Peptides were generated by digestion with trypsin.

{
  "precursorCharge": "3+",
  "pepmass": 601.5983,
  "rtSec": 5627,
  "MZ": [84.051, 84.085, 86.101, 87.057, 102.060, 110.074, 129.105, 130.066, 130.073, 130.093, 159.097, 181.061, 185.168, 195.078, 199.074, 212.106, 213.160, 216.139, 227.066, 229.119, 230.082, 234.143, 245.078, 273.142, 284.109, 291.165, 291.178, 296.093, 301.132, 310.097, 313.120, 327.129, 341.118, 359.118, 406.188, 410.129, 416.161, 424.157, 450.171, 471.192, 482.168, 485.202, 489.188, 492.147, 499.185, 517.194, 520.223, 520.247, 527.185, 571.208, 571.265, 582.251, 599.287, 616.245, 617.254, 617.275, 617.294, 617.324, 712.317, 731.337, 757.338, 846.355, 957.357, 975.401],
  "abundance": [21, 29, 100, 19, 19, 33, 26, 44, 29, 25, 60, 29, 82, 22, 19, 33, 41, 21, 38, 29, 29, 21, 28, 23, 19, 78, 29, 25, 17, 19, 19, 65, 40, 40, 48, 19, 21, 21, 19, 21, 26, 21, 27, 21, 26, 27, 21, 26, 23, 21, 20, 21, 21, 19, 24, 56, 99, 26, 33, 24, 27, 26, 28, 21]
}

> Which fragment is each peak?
{"y2 +SK": 234.14, "y3 +G": 291.17, "y4 +D": 406.19, "y6 +PN": 617.29, "y7 +N": 731.34, "y8 +D": 846.36, "y9 +E": 975.40, "b2 +LV": 213.16, "b5 +EDN": 571.27, "b6 +W": 757.34, "y2-H2O": 216.14, "y6-H2O": 599.29, "a2": 185.17, "int(DNP)": 327.13, "int(EDN)": 359.12}

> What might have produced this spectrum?
- LVEDNWAEDNPNDGSK, almost certain, 99%

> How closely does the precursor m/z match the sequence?
The m/z calculates to 601.5991, so the error is -1.3 ppm.

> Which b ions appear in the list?
b2, b5 and b6.

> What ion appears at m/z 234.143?
The peak at m/z 234.143 belongs to y2, i.e. the last 2 residues (SK), charge 1+.

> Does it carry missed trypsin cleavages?
Zero missed sites.